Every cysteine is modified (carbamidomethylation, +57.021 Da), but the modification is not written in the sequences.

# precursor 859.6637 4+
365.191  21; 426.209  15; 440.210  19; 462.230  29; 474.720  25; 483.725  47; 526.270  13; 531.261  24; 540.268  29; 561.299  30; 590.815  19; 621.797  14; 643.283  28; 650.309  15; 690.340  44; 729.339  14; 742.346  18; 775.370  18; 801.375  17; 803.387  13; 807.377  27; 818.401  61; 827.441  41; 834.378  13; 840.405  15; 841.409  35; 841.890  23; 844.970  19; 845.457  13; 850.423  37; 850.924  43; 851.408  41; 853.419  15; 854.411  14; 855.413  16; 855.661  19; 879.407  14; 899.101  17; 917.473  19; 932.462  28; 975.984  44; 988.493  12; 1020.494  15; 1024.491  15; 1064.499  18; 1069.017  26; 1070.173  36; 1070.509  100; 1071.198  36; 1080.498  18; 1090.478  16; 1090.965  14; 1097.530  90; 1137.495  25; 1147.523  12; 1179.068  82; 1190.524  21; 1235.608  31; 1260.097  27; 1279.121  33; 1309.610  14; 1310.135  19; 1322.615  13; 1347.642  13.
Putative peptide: VQHYDVHSLYGWSQTRPTYEAVQEVTGER (prob. 99%)
Formula: C152H223N43O49
Monoisotopic mass: 3434.6280 Da
Source protein: Sucrase-isomaltase, intestinal (Mgam, A0A571BF69)
Order not fixed by the main ion series: V1-Q2, Y4-D5, Q14-E20, T26-R29
Peak labels:
365.191  21 [b3]; 426.209  15 [unknown]; 440.210  19 [b7++]; 462.230  29 [y4]; 474.720  25 [b8-H2O++]; 483.725  47 [b8++]; 526.270  13 [unknown]; 531.261  24 [b9-H2O++]; 540.268  29 [b9++]; 561.299  30 [y5]; 590.815  19 [unknown]; 621.797  14 [b10++]; 643.283  28 [b5]; 650.309  15 [b11++]; 690.340  44 [y6]; 729.339  14 [unknown]; 742.346  18 [b6]; 775.370  18 [unknown]; 801.375  17 [y7-NH3]; 803.387  13 [unknown]; 807.377  27 [unknown]; 818.401  61 [y7]; 827.441  41 [unknown]; 834.378  13 [unknown]; 840.405  15 [b21+++]; 841.409  35 [unknown]; 841.890  23 [b14-H2O++]; 844.970  19 [unknown]; 845.457  13 [unknown]; 850.423  37 [unknown]; 850.924  43 [unknown]; 851.408  41 [unknown]; 853.419  15 [unknown]; 854.411  14 [unknown]; 855.413  16 [parent-NH3++++]; 855.661  19 [parent-NH3++++ 13C]; 879.407  14 [b7]; 899.101  17 [unknown]; 917.473  19 [y8]; 932.462  28 [y16++]; 975.984  44 [y17++]; 988.493  12 [y9]; 1020.494  15 [unknown]; 1024.491  15 [y26+++]; 1064.499  18 [unknown]; 1069.017  26 [y18++]; 1070.173  36 [y27+++]; 1070.509  100 [y27+++ 13C]; 1071.198  36 [unknown]; 1080.498  18 [unknown]; 1090.478  16 [unknown]; 1090.965  14 [unknown]; 1097.530  90 [y19++]; 1137.495  25 [unknown]; 1147.523  12 [unknown]; 1179.068  82 [y20++]; 1190.524  21 [unknown]; 1235.608  31 [y21++]; 1260.097  27 [b21++]; 1279.121  33 [y22++]; 1309.610  14 [b22++]; 1310.135  19 [unknown]; 1322.615  13 [unknown]; 1347.642  13 [y23++].

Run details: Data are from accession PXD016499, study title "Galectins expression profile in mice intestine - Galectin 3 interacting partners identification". Species of origin: Mus musculus. Experimental condition: strain: C57BL/6; material: jejunum enterocytes. Protease: trypsin. These are HCD spectra.